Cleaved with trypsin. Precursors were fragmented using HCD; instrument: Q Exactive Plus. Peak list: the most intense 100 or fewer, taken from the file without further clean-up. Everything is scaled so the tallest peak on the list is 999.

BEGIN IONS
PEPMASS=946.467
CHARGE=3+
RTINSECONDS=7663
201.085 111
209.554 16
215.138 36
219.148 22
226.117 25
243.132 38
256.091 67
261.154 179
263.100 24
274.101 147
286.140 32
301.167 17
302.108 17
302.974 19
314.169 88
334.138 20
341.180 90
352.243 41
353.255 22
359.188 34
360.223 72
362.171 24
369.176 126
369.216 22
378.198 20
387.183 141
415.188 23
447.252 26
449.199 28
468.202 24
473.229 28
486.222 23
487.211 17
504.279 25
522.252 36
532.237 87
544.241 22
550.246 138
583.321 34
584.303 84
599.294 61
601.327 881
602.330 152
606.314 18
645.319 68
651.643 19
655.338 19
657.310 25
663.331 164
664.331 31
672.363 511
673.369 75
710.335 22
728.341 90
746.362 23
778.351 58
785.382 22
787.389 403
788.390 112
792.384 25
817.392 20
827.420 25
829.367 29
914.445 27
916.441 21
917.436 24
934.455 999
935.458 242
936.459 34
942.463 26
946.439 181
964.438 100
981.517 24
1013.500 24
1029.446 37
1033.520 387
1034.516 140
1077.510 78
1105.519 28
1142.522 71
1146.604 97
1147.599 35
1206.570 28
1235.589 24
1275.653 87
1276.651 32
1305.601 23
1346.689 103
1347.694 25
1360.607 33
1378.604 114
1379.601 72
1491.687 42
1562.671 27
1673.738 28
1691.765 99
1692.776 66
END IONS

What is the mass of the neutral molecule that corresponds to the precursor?
2836.379 Da, i.e. (m/z − 1.00728) × 3.

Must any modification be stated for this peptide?
None to report.

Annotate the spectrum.
y2 +NK at 261.154, y3 +V at 360.223, y4 +S at 447.252, y5 +G at 504.279, y6 +P at 601.327, y6^2+ at 301.167, y7 +A at 672.363, y8 +D at 787.389, y9 +F at 934.455, y10 +V at 1033.520, y11 +L at 1146.604, y12 +E at 1275.653, y13 +A at 1346.689, b3 +GDT at 274.101, b4 +L at 387.183, b5 +Y at 550.246, b6 +L at 663.331, b7 +D at 778.351, b8 +W at 964.438, b9 +L at 1077.510, b10 +E at 1206.570, b12 +DG at 1378.604, b13 +I at 1491.687, b15 +AE at 1691.765, y6-H2O at 583.321, y6-NH3 at 584.303, y7-NH3 at 655.338, y9-H2O at 916.441, y9-NH3 at 917.436, b3-H2O at 256.091, b4-H2O at 369.176, b5-H2O at 532.237, b6-H2O at 645.319, b12-H2O at 1360.607, b15-H2O at 1673.738, a4 at 359.188, a5 at 522.252, int AE at 201.085, int TL at 215.138, int APG at 226.117, int LE at 243.132, int FD at 263.100, int DGI at 286.140, int IAE at 314.169, int FDA at 334.138, int PGSV at 341.180, int VFD at 362.171, int TLY at 378.198, y6 M+1 at 602.330, b6 M+1 at 664.331, y7 M+1 at 673.369, y8 M+1 at 788.390, y9 M+1 at 935.458, y9 M+2 at 936.459, y10 M+1 at 1034.516, y11 M+1 at 1147.599, y12 M+1 at 1276.651, y13 M+1 at 1347.694, b12 M+1 at 1379.601, b15 M+1 at 1692.776

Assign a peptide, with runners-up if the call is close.
1. GDTLYLDWLEDGIAELVFDAPGSVNK, 99%

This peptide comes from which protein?
Fatty acid oxidation complex subunit alpha (fadB, Q8X8I2), residues 5 to 30.

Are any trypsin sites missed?
Missed cleavages: none.